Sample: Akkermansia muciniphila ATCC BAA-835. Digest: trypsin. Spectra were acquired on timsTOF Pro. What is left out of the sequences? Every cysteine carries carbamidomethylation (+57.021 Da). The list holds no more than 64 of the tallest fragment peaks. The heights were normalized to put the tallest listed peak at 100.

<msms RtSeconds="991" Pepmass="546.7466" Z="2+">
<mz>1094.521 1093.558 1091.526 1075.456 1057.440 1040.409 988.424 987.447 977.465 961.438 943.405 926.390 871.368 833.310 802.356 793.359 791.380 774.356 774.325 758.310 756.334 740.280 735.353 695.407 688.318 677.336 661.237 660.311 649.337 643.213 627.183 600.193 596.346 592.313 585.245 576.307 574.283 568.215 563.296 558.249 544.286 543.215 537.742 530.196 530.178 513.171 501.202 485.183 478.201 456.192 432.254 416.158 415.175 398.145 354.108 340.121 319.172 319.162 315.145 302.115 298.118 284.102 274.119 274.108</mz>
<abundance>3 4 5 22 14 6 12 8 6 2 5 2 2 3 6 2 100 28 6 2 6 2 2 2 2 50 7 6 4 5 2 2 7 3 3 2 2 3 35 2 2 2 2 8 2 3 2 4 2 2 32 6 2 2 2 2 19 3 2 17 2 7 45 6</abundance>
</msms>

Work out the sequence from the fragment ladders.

Converting the precursor at m/z 546.7466 (2+) to neutral mass gives 1091.479 Da.

y ions in order from the C-terminus, measured from water plus a proton (19.018):
y 319.172: +300.154 = a gap that this step does not resolve
y 432.254: +113.082 = L/I
y 563.296: +131.042 = M
y 677.336: +114.040 = N
y 791.380: +114.044 = N
y 977.465: +186.085 = W
End of the y ladder to MH+: 115.02 = D

We read the b series from the N-terminus, starting from a proton (1.007):
b2 302.115: +301.108 = a mass that would fit D + W
b3 416.158: +114.043 = N
b4 530.196: +114.038 = N
b5 661.237: +131.041 = M
b6 774.325: +113.088 = L/I
Gap from the last b ion to MH+ - H2O: 300.15 = a gap that this step does not resolve

These singly charged ions give only part of the sequence: DWNNML<gap 300.154>. Any L could be I.

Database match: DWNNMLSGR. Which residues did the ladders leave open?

SGR accounts for the 300.154 gap (calc. 300.155).
The whole peptide comes to 1091.482 Da, against 1091.479 measured.

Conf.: 0.99
Fragment ions:
ion	m/z
a2	274.12
b2-H2O	284.10
b2	302.12
y3	319.17
b3-H2O	398.15
b3	416.16
y4	432.25
b4-NH3	513.17
b4	530.20
precursor-H2O++	537.74
y5	563.30
y6-NH3	660.31
b5	661.24
y6	677.34
b6	774.33
y7-NH3	774.36
y7	791.38
y8	977.47